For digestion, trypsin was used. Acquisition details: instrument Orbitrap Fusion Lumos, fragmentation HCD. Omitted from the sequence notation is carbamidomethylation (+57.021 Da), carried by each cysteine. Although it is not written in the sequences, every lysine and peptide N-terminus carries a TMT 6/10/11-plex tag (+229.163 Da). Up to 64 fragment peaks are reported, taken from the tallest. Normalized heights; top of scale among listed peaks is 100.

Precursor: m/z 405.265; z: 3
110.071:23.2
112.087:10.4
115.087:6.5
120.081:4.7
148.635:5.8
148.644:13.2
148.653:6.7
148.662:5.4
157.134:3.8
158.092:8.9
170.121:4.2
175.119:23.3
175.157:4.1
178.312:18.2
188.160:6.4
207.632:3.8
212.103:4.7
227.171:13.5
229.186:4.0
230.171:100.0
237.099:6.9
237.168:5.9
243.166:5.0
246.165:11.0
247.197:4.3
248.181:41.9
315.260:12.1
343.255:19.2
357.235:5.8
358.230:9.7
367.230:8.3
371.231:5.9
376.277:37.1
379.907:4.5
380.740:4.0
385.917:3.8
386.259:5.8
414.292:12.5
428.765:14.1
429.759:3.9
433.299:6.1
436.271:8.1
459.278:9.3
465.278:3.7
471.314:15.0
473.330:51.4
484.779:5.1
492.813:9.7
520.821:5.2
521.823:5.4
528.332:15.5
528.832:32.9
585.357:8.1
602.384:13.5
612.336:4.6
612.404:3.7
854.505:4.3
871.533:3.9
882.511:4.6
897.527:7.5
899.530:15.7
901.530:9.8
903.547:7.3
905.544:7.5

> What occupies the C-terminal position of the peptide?
K, that is, lysine.

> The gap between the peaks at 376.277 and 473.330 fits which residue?
Delta = 97.053; match: proline (P) (residue mass 97.053).

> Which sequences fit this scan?
IAGNRPK, probability 99%

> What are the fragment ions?
376.277 [y1 +K] | 473.330 [y2 +P] | 237.168 [y2^2+] | 871.533 [y6] | 436.271 [y6^2+] | 343.255 [b1 +I] | 414.292 [b2 +A] | 471.314 [b3 +G] | 585.357 [b4 +N] | 371.231 [b5^2+ +R] | 612.404 [y3-NH3] | 854.505 [y6-NH3] | 315.260 [a1] | 112.087 [immonium R-NH3] | 230.171 [tag ion]

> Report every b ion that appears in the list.
b1, b2, b3, b4 and b5.